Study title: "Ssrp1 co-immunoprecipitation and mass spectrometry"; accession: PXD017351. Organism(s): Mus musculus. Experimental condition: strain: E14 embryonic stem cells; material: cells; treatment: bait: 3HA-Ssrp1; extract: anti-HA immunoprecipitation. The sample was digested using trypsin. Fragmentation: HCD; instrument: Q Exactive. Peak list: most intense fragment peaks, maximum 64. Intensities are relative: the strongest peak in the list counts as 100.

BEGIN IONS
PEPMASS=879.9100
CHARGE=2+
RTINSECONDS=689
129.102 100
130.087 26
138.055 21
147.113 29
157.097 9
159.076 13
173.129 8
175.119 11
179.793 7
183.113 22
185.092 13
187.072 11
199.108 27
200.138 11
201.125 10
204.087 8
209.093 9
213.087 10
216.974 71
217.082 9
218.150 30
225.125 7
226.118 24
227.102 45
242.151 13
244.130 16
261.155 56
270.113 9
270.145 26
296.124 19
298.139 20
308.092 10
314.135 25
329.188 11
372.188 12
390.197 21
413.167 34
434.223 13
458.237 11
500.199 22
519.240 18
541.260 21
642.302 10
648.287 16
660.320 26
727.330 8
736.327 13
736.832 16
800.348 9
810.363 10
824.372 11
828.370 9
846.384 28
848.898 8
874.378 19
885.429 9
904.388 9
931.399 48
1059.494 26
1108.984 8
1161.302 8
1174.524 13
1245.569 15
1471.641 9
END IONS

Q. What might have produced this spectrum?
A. {"LSSPEADKGPEEEENK": 0.99}

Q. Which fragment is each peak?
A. y(1) +K at 147.113 | y(2) +N at 261.155 | y(3) +E at 390.197 | y(4) +E at 519.240 | y(5) +E at 648.287 | y(7) +PE at 874.378 | y(8) +G at 931.399 | y(9) +K at 1059.494 | y(10) +D at 1174.524 | y(11) +A at 1245.569 | y(13) +PE at 1471.641 | y(13) 2+ at 736.327 | b(2) +LS at 201.125 | b(9) at 885.429 | y(1)-H2O at 129.102 | y(1)-NH3 at 130.087 | y(2)-NH3 at 244.130 | y(3)-H2O at 372.188 | y(13)-H2O 2+ at 727.330 | b(2)-H2O at 183.113 | b(3)-H2O at 270.145 | a(2) at 173.129 | SPE-H2O internal at 296.124 | PEA internal at 298.139 | SPE internal at 314.135 | PEAD internal at 413.167 | PEADK internal at 541.260 | y(13) 2+ isotope at 736.832

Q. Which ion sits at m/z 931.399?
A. The peak at m/z 931.399 comes from y(8), that is, the last 8 residues (GPEEEENK), charge 1+.

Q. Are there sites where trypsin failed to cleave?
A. 1 missed, following K8.